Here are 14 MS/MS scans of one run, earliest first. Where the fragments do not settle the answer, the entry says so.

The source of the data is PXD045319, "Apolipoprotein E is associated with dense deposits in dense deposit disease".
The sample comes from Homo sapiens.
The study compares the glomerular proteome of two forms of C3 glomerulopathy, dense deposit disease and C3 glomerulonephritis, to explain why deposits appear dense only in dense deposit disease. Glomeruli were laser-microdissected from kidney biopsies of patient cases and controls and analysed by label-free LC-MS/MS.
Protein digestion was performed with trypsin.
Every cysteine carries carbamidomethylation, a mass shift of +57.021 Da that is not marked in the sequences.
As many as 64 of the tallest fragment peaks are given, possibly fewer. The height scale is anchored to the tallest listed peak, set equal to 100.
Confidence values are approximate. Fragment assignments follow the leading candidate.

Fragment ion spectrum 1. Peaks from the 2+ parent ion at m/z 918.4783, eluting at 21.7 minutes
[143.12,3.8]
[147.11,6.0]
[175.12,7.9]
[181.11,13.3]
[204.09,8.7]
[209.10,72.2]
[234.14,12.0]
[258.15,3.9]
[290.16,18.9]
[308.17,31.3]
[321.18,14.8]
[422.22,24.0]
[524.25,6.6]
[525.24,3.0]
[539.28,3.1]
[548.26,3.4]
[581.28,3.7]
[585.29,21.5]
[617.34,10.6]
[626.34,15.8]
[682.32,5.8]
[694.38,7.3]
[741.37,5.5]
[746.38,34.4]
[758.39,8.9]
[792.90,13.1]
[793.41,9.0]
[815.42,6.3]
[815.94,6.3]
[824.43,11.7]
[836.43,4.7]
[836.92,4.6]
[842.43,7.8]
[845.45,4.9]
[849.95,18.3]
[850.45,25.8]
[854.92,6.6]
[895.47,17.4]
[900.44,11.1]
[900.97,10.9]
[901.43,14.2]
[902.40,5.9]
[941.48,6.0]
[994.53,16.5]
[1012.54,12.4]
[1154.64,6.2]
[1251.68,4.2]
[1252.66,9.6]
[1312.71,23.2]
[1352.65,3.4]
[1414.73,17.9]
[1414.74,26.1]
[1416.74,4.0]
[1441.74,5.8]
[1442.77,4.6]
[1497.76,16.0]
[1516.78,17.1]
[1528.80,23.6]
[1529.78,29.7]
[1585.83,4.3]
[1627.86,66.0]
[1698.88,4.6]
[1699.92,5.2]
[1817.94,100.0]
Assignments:
y1 147.11
y2 234.14
y3 321.18
y4 422.22
y5 585.29
y10 1154.64
y12 1312.71
y13 1441.74
y14 1528.80
y15 1627.86
y16 1698.88
y16^2 849.95
b2 209.10
b3 308.17
b5 524.25
b6 581.28
b7 682.32
b12 1251.68
b12^2 626.34
b13 1414.74
b14^2 758.39
b3-H2O 290.16
b12-H2O^2 617.34
b14-H2O 1497.76
b15-H2O^2 792.90
b16-H2O^2 836.43
b16-NH3^2 836.92
a2 181.11
internal AVS 258.15
imm K(ac) 143.12
y16^2 isotope 850.45
Candidate: HAVSEGTKAVTK[Acetyl]YTSSK (confidence 80%); else HAVSEGTK[Acetyl]AVTKYTSSK (confidence 5%)
Localization is not certain.
Precursor neutral mass: 1834.942 Da

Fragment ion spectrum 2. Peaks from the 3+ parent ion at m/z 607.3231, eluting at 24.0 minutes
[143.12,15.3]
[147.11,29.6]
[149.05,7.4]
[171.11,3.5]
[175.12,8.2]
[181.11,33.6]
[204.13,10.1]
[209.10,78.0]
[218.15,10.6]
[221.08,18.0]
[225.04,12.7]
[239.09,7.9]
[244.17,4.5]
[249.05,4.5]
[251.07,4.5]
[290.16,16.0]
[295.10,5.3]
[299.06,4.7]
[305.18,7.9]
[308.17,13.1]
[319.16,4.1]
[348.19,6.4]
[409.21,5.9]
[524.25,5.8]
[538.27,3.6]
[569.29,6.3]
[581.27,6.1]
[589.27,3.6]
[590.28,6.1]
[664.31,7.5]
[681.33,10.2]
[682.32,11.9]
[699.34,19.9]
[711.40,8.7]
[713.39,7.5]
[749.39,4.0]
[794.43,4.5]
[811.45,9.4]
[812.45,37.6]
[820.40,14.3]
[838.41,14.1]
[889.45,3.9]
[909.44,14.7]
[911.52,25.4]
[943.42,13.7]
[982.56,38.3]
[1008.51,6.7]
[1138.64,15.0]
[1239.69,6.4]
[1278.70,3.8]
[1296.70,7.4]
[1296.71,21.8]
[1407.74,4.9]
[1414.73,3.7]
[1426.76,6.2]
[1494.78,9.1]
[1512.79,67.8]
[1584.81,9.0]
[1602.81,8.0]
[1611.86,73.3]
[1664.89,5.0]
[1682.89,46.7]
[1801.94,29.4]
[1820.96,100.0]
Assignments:
y1 147.11
y2 218.15
y3 305.18
y5 569.29
y10 1138.64
y11 1239.69
y12 1296.71
y14 1512.79
y15 1611.86
y16 1682.89
b2 209.10
b3 308.17
b5 524.25
b6 581.27
b13 1414.73
b15 1602.81
y12-H2O 1278.70
y13-H2O 1407.74
y14-H2O 1494.78
y16-H2O 1664.89
b3-H2O 290.16
b7-H2O 664.31
b14-H2O^2 749.39
b15-H2O 1584.81
a2 181.11
internal AV 171.11
imm K(ac) 143.12
Candidate: HAVSEGTKAVTK[Acetyl]YTSAK (confidence 55%); else HAVSEGTK[Acetyl]AVTKYTSAK (confidence 25%)
Localization is not certain.
Precursor neutral mass: 1818.947 Da

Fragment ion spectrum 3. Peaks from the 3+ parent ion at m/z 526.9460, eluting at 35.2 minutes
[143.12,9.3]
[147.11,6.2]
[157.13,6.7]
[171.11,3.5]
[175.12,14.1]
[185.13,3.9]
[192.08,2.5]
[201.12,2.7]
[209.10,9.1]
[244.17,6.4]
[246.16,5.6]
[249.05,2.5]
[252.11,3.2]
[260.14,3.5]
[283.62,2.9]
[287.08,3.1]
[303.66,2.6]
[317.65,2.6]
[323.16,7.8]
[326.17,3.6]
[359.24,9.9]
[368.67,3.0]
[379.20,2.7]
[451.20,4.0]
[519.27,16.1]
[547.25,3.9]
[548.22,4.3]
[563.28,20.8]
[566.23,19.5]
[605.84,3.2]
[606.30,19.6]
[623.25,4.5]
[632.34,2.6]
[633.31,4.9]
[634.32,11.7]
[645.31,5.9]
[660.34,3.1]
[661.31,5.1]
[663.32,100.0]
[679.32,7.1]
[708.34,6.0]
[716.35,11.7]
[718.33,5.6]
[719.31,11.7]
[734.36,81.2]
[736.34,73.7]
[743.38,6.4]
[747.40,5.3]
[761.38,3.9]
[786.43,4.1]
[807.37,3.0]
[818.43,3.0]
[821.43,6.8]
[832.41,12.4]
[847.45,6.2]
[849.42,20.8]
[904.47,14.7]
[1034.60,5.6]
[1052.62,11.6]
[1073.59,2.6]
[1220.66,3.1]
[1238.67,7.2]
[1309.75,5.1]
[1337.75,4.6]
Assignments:
y1 147.11
y3 379.20
y5 563.28
y6 634.32
y7 747.40
y8 818.43
b4 547.25
b5 660.34
b6 761.38
b7 832.41
b6-H2O 743.38
b13-NH3^2 708.34
a5 632.34
Candidate: M[Oxidation]QK[Methyl]EITALAPSTMK (confidence 35%); else M[Oxidation]QKE[Methyl]ITALAPSTMK (confidence 5%)
Localization is not certain.
Precursor neutral mass: 1577.816 Da

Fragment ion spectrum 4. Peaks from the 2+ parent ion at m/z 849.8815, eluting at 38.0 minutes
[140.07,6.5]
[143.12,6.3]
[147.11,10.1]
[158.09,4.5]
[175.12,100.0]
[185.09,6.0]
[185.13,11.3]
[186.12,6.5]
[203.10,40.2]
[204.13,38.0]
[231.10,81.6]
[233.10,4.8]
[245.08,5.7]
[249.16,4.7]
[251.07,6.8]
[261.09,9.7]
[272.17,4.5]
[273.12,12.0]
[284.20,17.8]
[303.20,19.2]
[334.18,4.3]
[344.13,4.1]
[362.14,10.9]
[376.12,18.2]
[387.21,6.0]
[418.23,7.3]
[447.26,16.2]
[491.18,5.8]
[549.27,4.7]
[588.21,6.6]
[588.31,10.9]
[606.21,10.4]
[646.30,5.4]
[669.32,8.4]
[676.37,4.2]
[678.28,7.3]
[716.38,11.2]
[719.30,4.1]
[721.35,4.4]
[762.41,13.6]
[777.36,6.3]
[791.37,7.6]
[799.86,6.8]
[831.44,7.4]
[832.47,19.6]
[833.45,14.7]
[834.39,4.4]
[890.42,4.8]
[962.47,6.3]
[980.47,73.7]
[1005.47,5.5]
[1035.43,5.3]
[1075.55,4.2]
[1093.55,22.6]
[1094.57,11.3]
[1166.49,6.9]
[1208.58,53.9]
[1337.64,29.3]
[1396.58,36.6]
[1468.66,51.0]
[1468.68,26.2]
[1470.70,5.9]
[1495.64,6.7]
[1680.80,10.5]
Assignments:
y1 147.11
y2 204.13
y3 303.20
y4 418.23
y7 762.41
y9 980.47
y10 1093.55
y11 1208.58
y12 1337.64
y12^2 669.32
y13 1468.66
b2 231.10
b3 362.14
b4 491.18
b5 606.21
b6 719.30
b10 1166.49
b12 1396.58
b13 1495.64
y2-H2O 186.12
y9-H2O 962.47
y10-H2O 1075.55
b3-H2O 344.13
b5-H2O 588.21
a2 203.10
internal EM-CO 233.10
internal ED 245.08
internal EM 261.09
internal MED 376.12
Candidate: TEMEDLMSSK[Methyl]DDVGK (confidence 80%); else TEMEDLMSSKD[Methyl]DVGK (confidence 10%)
Localization is not certain.
Precursor neutral mass: 1697.748 Da

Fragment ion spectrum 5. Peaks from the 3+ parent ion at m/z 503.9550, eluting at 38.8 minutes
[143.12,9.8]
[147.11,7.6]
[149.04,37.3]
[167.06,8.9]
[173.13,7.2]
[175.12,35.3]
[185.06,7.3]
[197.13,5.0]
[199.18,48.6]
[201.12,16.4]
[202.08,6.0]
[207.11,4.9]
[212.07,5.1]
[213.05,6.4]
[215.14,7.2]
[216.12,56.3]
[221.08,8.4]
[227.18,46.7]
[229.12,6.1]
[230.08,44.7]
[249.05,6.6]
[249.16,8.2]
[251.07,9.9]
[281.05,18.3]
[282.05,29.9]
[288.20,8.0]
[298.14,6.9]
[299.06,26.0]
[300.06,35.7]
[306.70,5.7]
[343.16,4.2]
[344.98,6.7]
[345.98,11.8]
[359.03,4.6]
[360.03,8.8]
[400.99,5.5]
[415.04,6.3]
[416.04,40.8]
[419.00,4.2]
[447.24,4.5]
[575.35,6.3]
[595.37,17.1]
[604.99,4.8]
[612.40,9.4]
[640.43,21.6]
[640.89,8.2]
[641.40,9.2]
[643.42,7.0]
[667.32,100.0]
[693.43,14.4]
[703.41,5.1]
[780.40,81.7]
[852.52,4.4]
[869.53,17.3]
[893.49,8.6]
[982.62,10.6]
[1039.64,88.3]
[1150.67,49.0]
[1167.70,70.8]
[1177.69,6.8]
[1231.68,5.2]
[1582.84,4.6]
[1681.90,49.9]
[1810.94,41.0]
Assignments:
y1 175.12
y5 612.40
y5^2 306.70
y7 869.53
y8 982.62
y9 1039.64
y10 1167.70
y11^2 640.89
b2 230.08
b3 343.16
y5-NH3 595.37
y10-NH3 1150.67
y10-H2O^2 575.35
b2-H2O 212.07
b2-NH3 213.05
a2 202.08
Candidate: DNIQGITK[Formyl]PAIRR (confidence 85%)
Precursor mass error: +0.6 ppm
Share of listed intensity explained: 30%
Precursor neutral mass: 1508.843 Da
Residues whose order the peaks leave open: D1-N2, T7-K8, P9-R12

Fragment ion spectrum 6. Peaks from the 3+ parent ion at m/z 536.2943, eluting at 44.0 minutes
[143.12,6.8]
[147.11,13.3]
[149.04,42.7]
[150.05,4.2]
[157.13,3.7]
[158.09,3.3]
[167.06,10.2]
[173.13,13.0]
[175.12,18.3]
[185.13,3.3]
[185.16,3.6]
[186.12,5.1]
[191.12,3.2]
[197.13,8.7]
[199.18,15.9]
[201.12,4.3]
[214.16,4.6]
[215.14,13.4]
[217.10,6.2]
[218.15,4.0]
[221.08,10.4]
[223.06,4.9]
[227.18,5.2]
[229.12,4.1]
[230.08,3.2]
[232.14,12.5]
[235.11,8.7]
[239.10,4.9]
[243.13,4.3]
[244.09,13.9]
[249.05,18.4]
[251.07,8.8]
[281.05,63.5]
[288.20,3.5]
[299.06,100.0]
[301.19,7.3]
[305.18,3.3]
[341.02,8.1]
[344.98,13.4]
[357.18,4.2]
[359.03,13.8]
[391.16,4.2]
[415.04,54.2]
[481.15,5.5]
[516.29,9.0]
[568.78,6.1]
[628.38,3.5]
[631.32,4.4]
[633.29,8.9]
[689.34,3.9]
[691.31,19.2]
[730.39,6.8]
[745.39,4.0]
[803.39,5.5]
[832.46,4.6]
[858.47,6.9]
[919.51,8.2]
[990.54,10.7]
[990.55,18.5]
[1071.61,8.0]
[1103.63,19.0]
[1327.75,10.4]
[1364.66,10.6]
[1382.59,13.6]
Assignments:
y1 147.11
y2 218.15
y3 305.18
y8 919.51
y9 990.54
y10 1103.63
y13^2 730.39
b3 391.16
y2-NH3 201.12
y12-NH3 1327.75
a2 235.11
Candidate: FDQLLAEEK[Methyl]TISAK (confidence 30%)
Precursor neutral mass: 1605.861 Da

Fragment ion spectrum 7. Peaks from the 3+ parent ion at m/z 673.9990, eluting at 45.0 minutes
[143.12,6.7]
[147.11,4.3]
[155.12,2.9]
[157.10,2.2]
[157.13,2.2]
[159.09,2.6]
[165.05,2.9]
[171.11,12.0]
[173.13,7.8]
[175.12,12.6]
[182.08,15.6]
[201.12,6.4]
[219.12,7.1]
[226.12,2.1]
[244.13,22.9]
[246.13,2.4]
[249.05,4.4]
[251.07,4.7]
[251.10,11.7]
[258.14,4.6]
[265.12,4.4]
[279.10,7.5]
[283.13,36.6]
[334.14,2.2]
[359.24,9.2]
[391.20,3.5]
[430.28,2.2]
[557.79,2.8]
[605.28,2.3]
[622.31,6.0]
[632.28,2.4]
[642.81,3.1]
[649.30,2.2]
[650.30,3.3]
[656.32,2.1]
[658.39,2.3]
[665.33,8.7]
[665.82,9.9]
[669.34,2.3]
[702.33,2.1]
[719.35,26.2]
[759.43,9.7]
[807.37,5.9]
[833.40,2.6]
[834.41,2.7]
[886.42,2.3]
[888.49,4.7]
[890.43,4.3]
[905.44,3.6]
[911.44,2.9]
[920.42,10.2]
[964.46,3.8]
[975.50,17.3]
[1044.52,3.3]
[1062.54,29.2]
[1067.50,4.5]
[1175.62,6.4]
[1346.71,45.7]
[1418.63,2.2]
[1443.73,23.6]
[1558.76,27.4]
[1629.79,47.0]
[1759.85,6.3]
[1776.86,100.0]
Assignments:
y1 175.12
y3 359.24
y10^2 557.79
y11^2 622.31
y12^2 665.82
y13 1443.73
y14 1558.76
y15 1629.79
y16 1776.86
b2 244.13
b3 391.20
y16-NH3 1759.85
b2-H2O 226.12
internal LS-CO 173.13
internal LS 201.12
internal FAD 334.14
Candidate: SK[Formyl]FADLSEAANRNNDALR (confidence 90%)
Precursor mass error: -0.9 ppm
Share of listed intensity explained: 45%
Precursor neutral mass: 2018.975 Da
Residues whose order the peaks leave open: S1-K2, A9-D15, A16-L17

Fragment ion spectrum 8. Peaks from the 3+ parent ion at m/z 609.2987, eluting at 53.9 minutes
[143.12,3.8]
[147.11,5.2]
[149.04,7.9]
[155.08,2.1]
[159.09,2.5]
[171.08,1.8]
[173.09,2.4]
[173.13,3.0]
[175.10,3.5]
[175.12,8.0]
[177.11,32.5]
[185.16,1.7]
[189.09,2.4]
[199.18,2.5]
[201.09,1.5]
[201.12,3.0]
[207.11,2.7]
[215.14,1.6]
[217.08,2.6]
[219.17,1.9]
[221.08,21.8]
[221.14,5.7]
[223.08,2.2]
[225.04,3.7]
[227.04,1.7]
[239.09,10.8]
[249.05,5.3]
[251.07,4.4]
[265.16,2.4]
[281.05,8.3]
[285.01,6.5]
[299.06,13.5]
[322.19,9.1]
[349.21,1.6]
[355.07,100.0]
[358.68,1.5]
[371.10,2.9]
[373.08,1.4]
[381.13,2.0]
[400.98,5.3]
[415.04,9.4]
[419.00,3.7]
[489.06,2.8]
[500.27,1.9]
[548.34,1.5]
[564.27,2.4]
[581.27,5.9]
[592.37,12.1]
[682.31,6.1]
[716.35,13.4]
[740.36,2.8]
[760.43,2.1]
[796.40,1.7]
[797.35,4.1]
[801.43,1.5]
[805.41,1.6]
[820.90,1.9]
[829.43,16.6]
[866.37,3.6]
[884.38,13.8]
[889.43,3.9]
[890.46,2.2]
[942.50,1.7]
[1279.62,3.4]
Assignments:
y1 175.12
y2 322.19
y5 581.27
y6 682.31
y7 797.35
y8 884.38
y14^2 805.41
b2 217.08
b6 716.35
b6^2 358.68
b7 829.43
y8-H2O 866.37
y13-NH3^2 740.36
y14-H2O^2 796.40
b10-NH3^2 564.27
a2 189.09
a7 801.43
internal DLEK[Methyl] 500.27
Candidate: TDLEK[Methyl]DIISDTSGDFR (confidence 70%); else TDLE[Methyl]KDIISDTSGDFR (confidence 10%); else TDLEKD[Methyl]IISDTSGDFR (confidence 5%)
Localization is not certain.
Precursor neutral mass: 1824.874 Da

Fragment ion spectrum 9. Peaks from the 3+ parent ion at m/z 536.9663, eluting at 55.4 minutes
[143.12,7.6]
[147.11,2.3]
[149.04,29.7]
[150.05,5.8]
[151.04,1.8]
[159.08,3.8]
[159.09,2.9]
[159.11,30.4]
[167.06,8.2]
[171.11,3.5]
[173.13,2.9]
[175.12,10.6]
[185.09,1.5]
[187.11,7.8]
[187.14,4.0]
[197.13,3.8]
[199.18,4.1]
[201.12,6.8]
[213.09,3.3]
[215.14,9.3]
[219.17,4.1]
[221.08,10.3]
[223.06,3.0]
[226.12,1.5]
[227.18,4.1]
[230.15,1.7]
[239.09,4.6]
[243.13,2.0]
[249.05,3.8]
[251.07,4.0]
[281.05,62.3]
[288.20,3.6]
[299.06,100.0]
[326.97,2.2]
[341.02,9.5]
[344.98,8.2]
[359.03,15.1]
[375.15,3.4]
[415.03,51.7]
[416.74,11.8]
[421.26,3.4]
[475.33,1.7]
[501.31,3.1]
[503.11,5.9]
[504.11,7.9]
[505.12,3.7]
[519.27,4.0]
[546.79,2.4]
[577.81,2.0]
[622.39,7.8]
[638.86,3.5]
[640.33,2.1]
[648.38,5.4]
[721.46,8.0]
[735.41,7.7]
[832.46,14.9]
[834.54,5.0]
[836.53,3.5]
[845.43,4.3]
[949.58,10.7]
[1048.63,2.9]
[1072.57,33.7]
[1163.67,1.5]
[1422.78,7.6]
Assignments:
y1 147.11
y4 475.33
y5 622.39
y6 721.46
y7 834.54
y8 949.58
y9 1048.63
y10 1163.67
y13 1422.78
b2 187.11
a2 159.11
Candidate: SVTGTDVDIVFSK[Methyl]VK (confidence 30%); else SVTGTDVDIVFSKVK[Methyl] (confidence 5%)
Localization is not certain.
Precursor neutral mass: 1607.877 Da

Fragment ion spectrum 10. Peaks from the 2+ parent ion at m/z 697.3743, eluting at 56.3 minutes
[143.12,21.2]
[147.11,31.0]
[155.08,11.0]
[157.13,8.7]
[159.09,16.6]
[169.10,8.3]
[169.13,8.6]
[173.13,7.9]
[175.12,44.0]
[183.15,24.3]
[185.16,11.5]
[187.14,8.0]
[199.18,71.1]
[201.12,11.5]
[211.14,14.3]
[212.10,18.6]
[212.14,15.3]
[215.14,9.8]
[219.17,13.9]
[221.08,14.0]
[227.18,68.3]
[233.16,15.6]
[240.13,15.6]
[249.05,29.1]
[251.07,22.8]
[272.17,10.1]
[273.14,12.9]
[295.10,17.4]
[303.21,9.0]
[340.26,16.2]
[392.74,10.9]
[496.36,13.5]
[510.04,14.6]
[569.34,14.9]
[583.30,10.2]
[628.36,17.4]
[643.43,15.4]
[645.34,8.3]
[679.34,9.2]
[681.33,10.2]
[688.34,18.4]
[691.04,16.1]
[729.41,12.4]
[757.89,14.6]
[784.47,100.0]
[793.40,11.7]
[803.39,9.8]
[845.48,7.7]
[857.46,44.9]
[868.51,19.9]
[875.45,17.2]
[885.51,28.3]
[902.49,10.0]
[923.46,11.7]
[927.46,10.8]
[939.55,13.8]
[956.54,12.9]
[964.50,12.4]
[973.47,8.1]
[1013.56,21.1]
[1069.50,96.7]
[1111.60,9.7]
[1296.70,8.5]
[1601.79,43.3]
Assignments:
y1 175.12
y2 272.17
y5 569.34
y8 868.51
y9 939.55
y11 1111.60
y14 1296.70
b2 155.08
b3 212.10
Candidate: PGGAGDASVLPSLPR (confidence 90%)
Precursor mass error: -1.5 ppm
Share of listed intensity explained: 12%
Precursor neutral mass: 1392.734 Da
Residues whose order the peaks leave open: G5-D6, S8-L10, P11-L13

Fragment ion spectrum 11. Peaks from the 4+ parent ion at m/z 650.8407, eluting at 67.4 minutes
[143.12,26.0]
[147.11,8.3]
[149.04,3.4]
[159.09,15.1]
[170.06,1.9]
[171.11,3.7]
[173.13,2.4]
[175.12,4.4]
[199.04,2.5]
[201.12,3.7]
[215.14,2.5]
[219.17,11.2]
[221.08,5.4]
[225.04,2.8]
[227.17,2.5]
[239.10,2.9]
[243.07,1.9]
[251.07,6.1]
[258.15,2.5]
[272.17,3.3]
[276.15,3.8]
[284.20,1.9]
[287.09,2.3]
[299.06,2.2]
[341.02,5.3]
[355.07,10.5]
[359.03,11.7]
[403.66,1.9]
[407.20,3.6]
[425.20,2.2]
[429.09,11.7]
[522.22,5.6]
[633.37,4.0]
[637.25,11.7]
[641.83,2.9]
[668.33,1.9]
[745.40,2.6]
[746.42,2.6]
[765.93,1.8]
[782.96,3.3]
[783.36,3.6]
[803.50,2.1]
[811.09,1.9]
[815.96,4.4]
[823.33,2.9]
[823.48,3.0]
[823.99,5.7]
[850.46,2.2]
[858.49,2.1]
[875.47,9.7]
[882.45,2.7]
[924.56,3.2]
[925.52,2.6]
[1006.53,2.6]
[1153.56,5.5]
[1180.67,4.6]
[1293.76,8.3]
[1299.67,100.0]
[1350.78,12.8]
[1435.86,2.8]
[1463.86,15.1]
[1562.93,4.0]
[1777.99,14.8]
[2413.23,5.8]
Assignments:
y1 147.11
y2 276.15
y3 407.20
y4 522.22
y5 637.25
y6 823.33
b2 171.11
b3 284.20
b7 803.50
b11 1293.76
b12 1350.78
b13 1463.86
b14 1562.93
y2-H2O 258.15
y6-NH3^2 403.66
y20-NH3 2413.23
b15-H2O^2 823.48
a2 143.12
a13 1435.86
imm W 159.09
b15-H2O^2 isotope 823.99
Candidate: GILTLK[Methyl]YPIE[Methyl]HGIVTNWDDMEK (confidence 85%)
Precursor mass error: -0.7 ppm
Share of listed intensity explained: 34%
Precursor neutral mass: 2599.334 Da
Residues whose order the peaks leave open: G1-I2, T4-Y7, P8-H11, T15-N16

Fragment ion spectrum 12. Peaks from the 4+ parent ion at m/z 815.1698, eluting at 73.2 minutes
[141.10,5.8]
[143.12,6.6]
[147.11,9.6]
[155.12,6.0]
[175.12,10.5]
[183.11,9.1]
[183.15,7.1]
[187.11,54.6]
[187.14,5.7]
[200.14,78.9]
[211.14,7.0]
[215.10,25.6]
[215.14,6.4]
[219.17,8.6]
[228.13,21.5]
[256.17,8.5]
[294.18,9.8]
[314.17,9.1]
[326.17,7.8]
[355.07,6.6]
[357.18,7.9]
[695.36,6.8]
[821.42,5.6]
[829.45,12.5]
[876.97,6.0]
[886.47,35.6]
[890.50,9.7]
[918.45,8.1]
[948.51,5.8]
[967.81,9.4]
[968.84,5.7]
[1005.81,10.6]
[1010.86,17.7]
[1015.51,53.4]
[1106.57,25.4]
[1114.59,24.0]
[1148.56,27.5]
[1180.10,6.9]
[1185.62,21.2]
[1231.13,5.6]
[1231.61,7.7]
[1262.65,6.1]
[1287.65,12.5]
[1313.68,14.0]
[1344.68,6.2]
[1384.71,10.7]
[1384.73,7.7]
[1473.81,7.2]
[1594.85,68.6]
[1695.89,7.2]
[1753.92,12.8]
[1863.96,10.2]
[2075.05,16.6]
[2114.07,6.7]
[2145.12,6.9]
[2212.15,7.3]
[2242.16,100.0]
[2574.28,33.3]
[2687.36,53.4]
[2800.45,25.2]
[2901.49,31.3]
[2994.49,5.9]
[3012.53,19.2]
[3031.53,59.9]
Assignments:
y1 147.11
y2 294.18
y10 1148.56
y18 2075.05
y19 2212.15
y19^2 1106.57
y20^2 1180.10
y22 2574.28
y22^2 1287.65
y23 2687.36
y24 2800.45
y25 2901.49
y26^3 1010.86
b2 228.13
b3 357.18
y26-H2O 3012.53
a2 200.14
Candidate: NIETIINTFHQYSVK[Methyl]LGHPDTLNQGEFK (confidence 35%)
Precursor neutral mass: 3256.650 Da

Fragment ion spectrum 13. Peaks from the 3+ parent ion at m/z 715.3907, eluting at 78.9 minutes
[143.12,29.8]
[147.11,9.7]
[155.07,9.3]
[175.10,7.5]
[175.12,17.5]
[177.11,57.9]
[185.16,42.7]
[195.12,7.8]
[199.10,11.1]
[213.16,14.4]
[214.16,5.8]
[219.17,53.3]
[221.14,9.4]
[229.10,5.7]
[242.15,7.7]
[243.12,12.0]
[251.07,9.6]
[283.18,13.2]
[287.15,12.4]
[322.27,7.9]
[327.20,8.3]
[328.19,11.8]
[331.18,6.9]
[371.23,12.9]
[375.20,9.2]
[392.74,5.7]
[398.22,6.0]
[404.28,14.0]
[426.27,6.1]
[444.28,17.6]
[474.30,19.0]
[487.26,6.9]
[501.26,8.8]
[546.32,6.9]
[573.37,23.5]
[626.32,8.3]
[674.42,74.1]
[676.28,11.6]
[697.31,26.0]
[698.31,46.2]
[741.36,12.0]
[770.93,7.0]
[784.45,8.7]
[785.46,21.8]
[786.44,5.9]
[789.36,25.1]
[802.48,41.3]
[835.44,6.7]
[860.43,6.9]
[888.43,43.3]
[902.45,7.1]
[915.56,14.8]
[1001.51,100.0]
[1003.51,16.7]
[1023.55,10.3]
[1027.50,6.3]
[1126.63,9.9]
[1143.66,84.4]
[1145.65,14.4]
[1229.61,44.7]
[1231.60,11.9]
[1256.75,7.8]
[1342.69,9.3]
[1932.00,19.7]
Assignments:
y1 147.11
y4 474.30
y5 573.37
y6 674.42
y7 802.48
y8 915.56
y10 1143.66
y11 1256.75
y13^2 770.93
y16 1932.00
b2 213.16
b3 328.19
b6 741.36
b7 888.43
b8 1001.51
b8^2 501.26
b10 1229.61
b11 1342.69
y7-NH3 785.46
y7-H2O^2 392.74
y10-NH3 1126.63
a2 185.16
a7 860.43
internal AK[Methyl] 214.16
internal PM 229.10
internal LQ 242.15
internal HFL 398.22
Candidate: VLDFEHFLPMLQTVAK[Methyl]NK (confidence 65%); else VLDFEHFLPMLQTVAKNK[Methyl] (confidence 20%)
Localization is not certain.
Precursor neutral mass: 2143.150 Da

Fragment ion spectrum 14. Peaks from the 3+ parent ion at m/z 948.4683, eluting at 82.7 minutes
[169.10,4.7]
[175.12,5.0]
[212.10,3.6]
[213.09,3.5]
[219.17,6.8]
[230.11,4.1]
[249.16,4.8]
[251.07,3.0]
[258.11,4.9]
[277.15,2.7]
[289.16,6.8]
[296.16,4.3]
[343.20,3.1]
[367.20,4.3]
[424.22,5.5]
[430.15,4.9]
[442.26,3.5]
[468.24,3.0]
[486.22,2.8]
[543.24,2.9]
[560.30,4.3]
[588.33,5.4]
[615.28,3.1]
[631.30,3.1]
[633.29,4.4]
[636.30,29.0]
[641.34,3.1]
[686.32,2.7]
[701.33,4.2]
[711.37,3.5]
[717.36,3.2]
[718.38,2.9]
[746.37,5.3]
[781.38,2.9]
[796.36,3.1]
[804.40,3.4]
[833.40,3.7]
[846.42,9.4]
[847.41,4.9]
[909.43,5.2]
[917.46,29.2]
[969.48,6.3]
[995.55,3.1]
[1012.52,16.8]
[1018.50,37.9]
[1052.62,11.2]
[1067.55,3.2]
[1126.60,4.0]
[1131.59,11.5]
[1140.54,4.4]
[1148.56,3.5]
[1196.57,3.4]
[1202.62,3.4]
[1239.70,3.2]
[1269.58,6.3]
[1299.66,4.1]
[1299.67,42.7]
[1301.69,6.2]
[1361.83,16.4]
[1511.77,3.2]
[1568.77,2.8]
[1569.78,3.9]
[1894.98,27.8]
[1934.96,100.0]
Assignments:
y1 175.12
y3 289.16
y5 588.33
y6 717.36
y7 846.42
y8 917.46
y9 1018.50
y10 1131.59
y11 1202.62
y12 1299.67
y14 1511.77
y15 1568.77
y19 1934.96
b5 633.29
b6 746.37
b7 909.43
y12-H2O^2 641.34
b5-H2O 615.28
a6 718.38
internal PA 169.10
internal TAG-H2O 212.10
internal PD 213.09
internal TAG 230.11
internal LY-CO 249.16
internal QE 258.11
internal LY 277.15
internal PPT 296.16
internal PPTA 367.20
y15 isotope 1569.78
Candidate: LFQEDLYPPTAGPDPALTAEEWLGGR (confidence 99%)
Precursor mass error: +0.6 ppm
Share of listed intensity explained: 60%
Precursor neutral mass: 2842.383 Da
Residues whose order the peaks leave open: L1-D5, P8-A11, P13-D14, W22-L23